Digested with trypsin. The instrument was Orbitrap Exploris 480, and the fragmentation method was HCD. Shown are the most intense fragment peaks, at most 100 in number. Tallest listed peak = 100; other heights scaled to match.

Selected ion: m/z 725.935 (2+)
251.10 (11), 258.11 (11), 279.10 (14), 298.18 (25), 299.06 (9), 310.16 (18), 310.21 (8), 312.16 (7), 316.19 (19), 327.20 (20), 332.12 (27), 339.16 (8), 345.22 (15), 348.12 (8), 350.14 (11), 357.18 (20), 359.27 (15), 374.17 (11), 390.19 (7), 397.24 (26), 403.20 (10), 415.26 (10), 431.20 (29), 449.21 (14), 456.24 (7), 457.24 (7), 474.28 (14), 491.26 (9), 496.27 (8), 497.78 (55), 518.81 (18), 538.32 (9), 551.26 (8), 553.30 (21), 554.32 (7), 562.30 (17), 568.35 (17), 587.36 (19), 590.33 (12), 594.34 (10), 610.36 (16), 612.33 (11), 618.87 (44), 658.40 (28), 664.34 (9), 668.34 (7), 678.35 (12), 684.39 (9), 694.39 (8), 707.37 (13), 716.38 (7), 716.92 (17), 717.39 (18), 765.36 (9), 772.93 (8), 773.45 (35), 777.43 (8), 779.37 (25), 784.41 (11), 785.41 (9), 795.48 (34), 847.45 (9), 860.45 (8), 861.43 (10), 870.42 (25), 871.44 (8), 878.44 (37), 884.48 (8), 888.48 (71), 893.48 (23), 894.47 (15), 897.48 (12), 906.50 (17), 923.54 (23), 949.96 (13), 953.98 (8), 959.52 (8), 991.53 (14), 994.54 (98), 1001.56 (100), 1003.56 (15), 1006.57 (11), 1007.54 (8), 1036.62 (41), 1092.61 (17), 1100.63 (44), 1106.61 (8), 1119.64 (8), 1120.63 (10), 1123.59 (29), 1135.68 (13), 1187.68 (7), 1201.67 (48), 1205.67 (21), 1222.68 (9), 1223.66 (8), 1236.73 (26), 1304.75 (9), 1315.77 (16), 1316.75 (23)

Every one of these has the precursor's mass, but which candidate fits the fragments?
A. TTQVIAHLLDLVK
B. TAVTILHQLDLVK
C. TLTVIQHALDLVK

Answer C: TLTVIQHALDLVK.

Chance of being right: 99%
Peak labels: 298.18 -> b3-H2O, 316.19 -> b3, 359.27 -> y3, 397.24 -> b4-H2O, 415.26 -> b4, 518.81 -> y9++, 568.35 -> y10++, 594.34 -> b11-H2O++, 610.36 -> y11-NH3++, 618.87 -> y11++, 795.48 -> y7, 906.50 -> y8-NH3, 923.54 -> y8, 1036.62 -> y9, 1092.61 -> b10, 1135.68 -> y10, 1187.68 -> b11-H2O, 1205.67 -> b11, 1236.73 -> y11, 1304.75 -> b12
Another precursor seems to contribute: M(+15.99)TTVIDSVLEGLR [z=2] - 345.22 -> y3, 350.14 -> b3, 449.21 -> b4, 773.45 -> y7, 888.48 -> y8, 1001.56 -> y9, 1100.63 -> y10, 1201.67 -> y11